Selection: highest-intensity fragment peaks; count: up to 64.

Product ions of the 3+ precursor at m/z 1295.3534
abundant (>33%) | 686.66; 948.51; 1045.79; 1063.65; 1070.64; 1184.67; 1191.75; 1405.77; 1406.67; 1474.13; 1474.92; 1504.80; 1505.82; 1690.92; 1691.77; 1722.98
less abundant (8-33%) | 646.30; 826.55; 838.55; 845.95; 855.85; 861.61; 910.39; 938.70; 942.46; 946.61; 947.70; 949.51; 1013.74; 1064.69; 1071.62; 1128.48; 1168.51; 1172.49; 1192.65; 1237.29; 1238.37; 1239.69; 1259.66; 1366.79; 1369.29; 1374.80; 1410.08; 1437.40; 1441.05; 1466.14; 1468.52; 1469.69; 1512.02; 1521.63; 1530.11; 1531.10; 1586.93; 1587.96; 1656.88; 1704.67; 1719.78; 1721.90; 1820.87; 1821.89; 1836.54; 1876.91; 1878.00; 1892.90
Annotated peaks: y(9)+ 948.51; y(10)+ 1063.65; y(11)+ 1191.75; y(13)+ 1405.77; y(14)+ 1504.80; y(15)+ 1690.92; y(15)++ 845.95; y(17)+ 1876.91; y(26)++ 1410.08; y(28)++ 1474.13; y(30)++ 1586.93; b(16)+ 1721.90; b(18)++ 946.61; b(23)++ 1239.69; b(27)++ 1468.52; b(28)++ 1512.02; y(8)+ or b(16)++ 861.61; y(9)+ M+1 949.51; y(10)+ M+1 1064.69; y(11)+ M+1 1192.65; y(13)+ M+1 1406.67; y(14)+ M+1 1505.82; y(15)+ M+1 1691.77; b(16)+ M+1 1722.98; y(17)+ M+1 1878.00
Top hit: LVAYYTLIGASGQREVVADSVWVDVKDSC[+57.0215]VGSLVVK with an M+1 precursor
Chance of being right: 80%
Competing matches: LVAYYTLIGASGQ[+0.9840]REVVADSVWVDVKDSC[+57.0215]VGSLVVK (prob. 5%); another sequence or form (prob. 15%)
The extra dalton could be deamidation or an isotope peak.
Source protein: Complement C3 (C3, P01024) | Location: 531-566 | Precursor neutral mass: 3883.038 Da (M+1 peak)

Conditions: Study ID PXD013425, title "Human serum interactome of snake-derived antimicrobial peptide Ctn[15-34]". The sample is from Homo sapiens. Protease for the digest: trypsin. Mass spectrometer LTQ Orbitrap Velos, fragmentation CID. Fragment masses are of low resolution, good to about 0.5 m/z.